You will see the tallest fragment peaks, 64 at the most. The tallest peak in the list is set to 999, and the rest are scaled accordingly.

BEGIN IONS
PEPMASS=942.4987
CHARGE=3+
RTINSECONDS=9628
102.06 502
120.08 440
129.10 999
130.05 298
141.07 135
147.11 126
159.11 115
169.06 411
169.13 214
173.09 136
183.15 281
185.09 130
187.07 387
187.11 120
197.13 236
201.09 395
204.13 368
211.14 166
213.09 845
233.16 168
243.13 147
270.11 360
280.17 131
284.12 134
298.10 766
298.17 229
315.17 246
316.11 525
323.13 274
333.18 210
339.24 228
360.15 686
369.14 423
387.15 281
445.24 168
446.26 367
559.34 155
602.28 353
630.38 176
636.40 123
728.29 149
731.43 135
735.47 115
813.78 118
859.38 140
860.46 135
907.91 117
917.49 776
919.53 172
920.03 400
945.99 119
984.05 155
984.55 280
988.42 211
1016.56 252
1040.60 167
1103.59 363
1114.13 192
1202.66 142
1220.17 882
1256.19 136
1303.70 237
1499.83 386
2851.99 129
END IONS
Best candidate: EGEAPDFIEPIKPVTVSVGETAILEGK, probability 99%
Modifications: none
Order not fixed by the main ion series: E1-G2, P5-D6, P10-K12, P13-V14
Identified fragments: 102.06 = a1, 120.08 = imm(F), 129.10 = y1-H2O, 147.11 = y1, 169.06 = b2-H2O, 169.13 = int PV-CO, 173.09 = int TA, 183.15 = int PI-CO, 185.09 = int PD-CO, 187.07 = b2, 187.11 = y2-NH3, 197.13 = int PV, 201.09 = int EA, 204.13 = y2, 211.14 = int PI, 213.09 = int PD, 243.13 = int IE, 280.17 = int PVT-H2O, 284.12 = int APD, 298.10 = b3-H2O, 298.17 = int PVT, 315.17 = y3-H2O, 316.11 = b3, 333.18 = y3, 339.24 = int PIK, 360.15 = int PDF, 369.14 = b4-H2O, 387.15 = b4, 446.26 = y4, 559.34 = y5, 602.28 = int PDFIE, 630.38 = y6, 636.40 = int PIKPVT, 728.29 = b7-H2O, 731.43 = y7, 859.38 = b8, 860.46 = y8, 917.49 = y9, 919.53 = y18^2+, 945.99 = b18-H2O^2+, 984.05 = y19^2+, 984.55 = y19^2+ isotope, 988.42 = b9, 1016.56 = y10, 1040.60 = y20^2+, 1103.59 = y11, 1114.13 = y21^2+, 1202.66 = y12, 1220.17 = y23^2+, 1303.70 = y13, 1499.83 = y15

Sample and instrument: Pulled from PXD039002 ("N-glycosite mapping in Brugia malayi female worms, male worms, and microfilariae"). Taxon: Brugia malayi. Sample conditions: material: whole worms; time: adult male; treatment: PNGase F deglycosylation in 18O water; extract: total tryptic peptides (no enrichment). The protein sample was treated with trypsin for digestion. Instrument | Q Exactive.